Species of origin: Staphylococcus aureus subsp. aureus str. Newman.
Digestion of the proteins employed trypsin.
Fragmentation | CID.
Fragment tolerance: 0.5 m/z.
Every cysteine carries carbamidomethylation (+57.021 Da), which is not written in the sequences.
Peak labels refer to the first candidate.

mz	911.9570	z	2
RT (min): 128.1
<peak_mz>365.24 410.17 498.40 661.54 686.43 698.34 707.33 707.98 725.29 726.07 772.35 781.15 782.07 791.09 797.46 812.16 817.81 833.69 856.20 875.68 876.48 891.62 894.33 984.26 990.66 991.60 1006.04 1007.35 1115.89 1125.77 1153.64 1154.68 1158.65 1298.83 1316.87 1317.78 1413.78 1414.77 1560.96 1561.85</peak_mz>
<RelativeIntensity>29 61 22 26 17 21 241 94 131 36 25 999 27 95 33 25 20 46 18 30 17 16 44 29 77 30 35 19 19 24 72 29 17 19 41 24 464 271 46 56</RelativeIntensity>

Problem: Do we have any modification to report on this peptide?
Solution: Yes: a heavy SILAC label on K14.

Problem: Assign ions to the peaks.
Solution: y4 at 498.40 | y5 at 661.54 | y7 at 875.68 | y8 at 990.66 | y9 at 1153.64 | y10 at 1316.87 | y11 at 1413.78 | y11^2 at 707.33 | y12 at 1560.96 | y12^2 at 781.15 | b3 at 410.17 | b6 at 833.69 | y10-H2O at 1298.83 | y8 isotope at 991.60 | y9 isotope at 1154.68 | y10 isotope at 1317.78 | y11 isotope at 1414.77 | y12 isotope at 1561.85

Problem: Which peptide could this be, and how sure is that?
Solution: YVFPYYDTLYTLEK[Label:13C(6)15N(2)], 99%